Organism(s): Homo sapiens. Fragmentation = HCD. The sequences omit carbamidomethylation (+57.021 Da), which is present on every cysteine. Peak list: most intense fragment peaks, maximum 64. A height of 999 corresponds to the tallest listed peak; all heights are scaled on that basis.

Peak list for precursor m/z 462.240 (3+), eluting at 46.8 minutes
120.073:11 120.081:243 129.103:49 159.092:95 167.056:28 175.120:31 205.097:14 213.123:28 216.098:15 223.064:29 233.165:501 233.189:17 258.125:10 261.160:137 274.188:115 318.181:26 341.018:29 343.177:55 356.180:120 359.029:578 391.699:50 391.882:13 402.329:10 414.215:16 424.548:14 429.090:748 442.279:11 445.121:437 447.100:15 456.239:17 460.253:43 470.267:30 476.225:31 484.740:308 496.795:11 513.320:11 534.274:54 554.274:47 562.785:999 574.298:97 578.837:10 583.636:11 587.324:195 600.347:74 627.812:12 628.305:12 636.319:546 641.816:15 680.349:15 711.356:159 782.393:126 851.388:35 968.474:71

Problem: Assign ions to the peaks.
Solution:
ion	m/z
y1 +R	175.120
y2 +V	274.188
y4 +GE	460.253
y5 +N	574.298
y6 +H	711.356
y6++	356.180
y7 +A	782.393
y7++	391.699
y8 +W	968.474
y8++	484.740
y9++ +V	534.274
y10++ +G	562.785
y11++ +F	636.319
y11+++	424.548
b2 +LF	261.160
b3 +G	318.181
y8-NH3++	476.225
y10-NH3++	554.274
y11-NH3++	627.812
a2	233.165
p-H2O+++	456.239
internal FG	205.097
internal WA	258.125
internal GVW	343.177
internal GVWA	414.215
immonium F	120.081
immonium W	159.092

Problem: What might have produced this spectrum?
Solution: LFGVWAHNGEVR
ID confidence: 90%
Not ruled out: none